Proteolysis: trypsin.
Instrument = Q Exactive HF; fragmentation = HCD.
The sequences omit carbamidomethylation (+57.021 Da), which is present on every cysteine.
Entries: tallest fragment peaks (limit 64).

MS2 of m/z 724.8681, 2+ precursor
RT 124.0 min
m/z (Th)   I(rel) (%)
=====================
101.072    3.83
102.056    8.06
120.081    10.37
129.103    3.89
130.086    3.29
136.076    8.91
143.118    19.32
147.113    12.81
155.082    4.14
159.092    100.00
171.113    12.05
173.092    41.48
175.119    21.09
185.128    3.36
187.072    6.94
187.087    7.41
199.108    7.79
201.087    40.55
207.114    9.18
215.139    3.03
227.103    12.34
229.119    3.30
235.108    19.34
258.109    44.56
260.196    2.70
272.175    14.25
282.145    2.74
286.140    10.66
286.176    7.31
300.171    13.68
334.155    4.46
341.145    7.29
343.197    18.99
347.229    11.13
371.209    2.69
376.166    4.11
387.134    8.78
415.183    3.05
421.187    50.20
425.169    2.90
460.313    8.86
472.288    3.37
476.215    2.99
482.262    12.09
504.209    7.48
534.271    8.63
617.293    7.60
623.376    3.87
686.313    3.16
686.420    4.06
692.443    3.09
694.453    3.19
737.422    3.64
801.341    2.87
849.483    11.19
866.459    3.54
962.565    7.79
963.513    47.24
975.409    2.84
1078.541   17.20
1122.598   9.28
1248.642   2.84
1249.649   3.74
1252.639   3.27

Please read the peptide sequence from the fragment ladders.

The precursor at m/z 724.8681 with charge 2+ has a neutral mass of 1447.722 Da.

y ions, from the C-terminus, starting at water plus a proton (19.018):
y1 147.113: +128.095 = K
y2 260.196: +113.083 = L/I
y3 347.229: +87.033 = S
y4 460.313: +113.084 = L/I
y5 623.376: +163.063 = Y
y6 737.422: +114.046 = N
y7 866.459: +129.037 = E
y8 963.513: +97.054 = P
y9 1078.541: +115.028 = D
y11 1248.642: +170.101 = tentatively A + V, or G + L/I, order unknown
The last y ion falls 200.09 short of MH+, which corresponds to tentatively A + E, order unknown

b ions, from the N-terminus, starting at a proton (1.007):
b2 201.087: +200.080 = tentatively A + E, order unknown
b3 258.109: +57.022 = G

b 258.109 plus y 1078.541 differs from the neutral mass plus two protons by 113.09 = L/I

These steps get as far as [200.080]GLDPENYLSLK, leaving the gaps open. L = Leu or Ile.

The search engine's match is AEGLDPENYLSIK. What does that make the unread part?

Gap 200.080 -> AE (200.080)
Calculated mass 1447.719 Da; observed 1447.722 Da.

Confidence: 99%
Explained peaks:
  102.056 E immonium
  129.103 y1-H2O
  130.086 y1-NH3
  136.076 Y immonium
  147.113 y1
  173.092 a2
  201.087 b2
  258.109 b3
  260.196 y2
  286.140 internal-GLD
  341.145 internal-PEN
  347.229 y3
  415.183 internal-EGLD
  460.313 y4
  482.262 y8²⁺
  504.209 internal-PENY
  617.293 internal-PENYL
  623.376 y5
  737.422 y6
  866.459 y7
  963.513 y8
  1078.541 y9
  1248.642 y11
  1249.649 y11+i